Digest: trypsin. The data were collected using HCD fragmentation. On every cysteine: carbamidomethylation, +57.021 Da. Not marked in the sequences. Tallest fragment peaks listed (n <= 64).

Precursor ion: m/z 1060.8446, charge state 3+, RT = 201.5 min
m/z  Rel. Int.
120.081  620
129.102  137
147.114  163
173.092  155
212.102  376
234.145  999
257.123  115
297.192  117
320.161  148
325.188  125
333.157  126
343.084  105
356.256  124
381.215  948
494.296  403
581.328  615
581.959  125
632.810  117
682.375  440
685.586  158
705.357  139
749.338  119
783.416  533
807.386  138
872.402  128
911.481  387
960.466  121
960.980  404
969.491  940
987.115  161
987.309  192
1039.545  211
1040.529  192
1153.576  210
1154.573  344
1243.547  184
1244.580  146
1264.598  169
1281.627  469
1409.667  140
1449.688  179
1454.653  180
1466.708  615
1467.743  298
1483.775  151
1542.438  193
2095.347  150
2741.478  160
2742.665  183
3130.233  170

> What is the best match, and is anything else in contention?
TAFGTSTTGFGTNPGGLFGQQNQQTTSLFSK
Chance of being right: 99%

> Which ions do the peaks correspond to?
120.081 Imm-F
129.102 y1-H2O
147.114 y1
173.092 b2
212.102 int. NP
234.145 y2
257.123 int. QQ
320.161 b3
325.188 int. PGGL
333.157 int. FGQ
381.215 y3
494.296 y4
581.328 y5
632.810 y11-NH3++
682.375 y6
705.357 y12++
749.338 b8-H2O
783.416 y7
807.386 y14++
911.481 y8
960.466 y18-H2O++
960.980 y18-NH3++
969.491 y18++
1039.545 y9
1153.576 y10
1243.547 b13
1264.598 y11-NH3
1281.627 y11
1449.688 y13-NH3
1454.653 b16
1466.708 y13

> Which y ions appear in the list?
y1, y2, y3, y4, y5, y6, y7, y8, y9, y10, y11, y12, y13, y14 and y18.

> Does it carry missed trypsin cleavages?
Count: 0.

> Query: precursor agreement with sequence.
theoretical_mz=1060.8459; error=-1.3 ppm.